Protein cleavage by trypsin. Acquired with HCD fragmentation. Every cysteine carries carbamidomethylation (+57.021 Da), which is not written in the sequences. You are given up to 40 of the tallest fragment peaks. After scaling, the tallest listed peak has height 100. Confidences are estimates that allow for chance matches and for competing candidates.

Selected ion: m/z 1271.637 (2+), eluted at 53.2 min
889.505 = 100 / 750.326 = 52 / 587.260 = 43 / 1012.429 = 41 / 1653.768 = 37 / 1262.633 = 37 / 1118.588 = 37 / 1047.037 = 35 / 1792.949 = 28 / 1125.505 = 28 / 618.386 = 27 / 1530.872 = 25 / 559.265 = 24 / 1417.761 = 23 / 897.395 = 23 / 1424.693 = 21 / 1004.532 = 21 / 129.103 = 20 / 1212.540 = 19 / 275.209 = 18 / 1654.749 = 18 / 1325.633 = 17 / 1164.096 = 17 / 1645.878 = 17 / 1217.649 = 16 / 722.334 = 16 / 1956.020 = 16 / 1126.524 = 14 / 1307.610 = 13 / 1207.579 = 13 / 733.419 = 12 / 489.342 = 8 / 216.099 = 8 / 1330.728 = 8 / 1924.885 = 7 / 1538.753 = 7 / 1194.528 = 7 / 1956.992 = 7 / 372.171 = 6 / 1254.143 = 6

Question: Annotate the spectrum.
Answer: 129.103 = y(1)-H2O, 216.099 = b(2), 275.209 = y(2), 372.171 = internal YAH, 489.342 = y(4), 559.265 = a(5), 587.260 = b(5), 618.386 = y(5), 722.334 = a(6), 733.419 = y(6), 750.326 = b(6), 889.505 = y(8), 897.395 = b(7), 1004.532 = y(9), 1012.429 = b(8), 1047.037 = y(18) 2+, 1118.588 = y(10), 1125.505 = b(9), 1164.096 = y(20) 2+, 1194.528 = b(10)-H2O, 1212.540 = b(10), 1217.649 = y(11), 1262.633 = prec-H2O 2+, 1307.610 = b(11)-H2O, 1325.633 = b(11), 1330.728 = y(12), 1417.761 = y(13), 1424.693 = b(12), 1538.753 = b(13), 1645.878 = y(15), 1653.768 = b(14), 1792.949 = y(16), 1924.885 = b(17), 1956.020 = y(17)

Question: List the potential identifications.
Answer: SQYAHYFDLSLVNN[Deamidated]GVDETLKK - near certain

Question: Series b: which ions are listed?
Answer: b2, b5, b6, b7, b8, b9, b10, b11, b12, b13, b14 and b17.

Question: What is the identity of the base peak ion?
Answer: The ion at m/z 889.505 is y(8), corresponding to the last 8 residues (GVDETLKK), charge 1+.

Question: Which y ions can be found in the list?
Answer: y2, y4, y5, y6, y8, y9, y10, y11, y12, y13, y15, y16, y17, y18 and y20.

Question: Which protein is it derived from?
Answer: 55 kDa erythrocyte membrane protein (MPP1, Q00013), residues 424 to 445.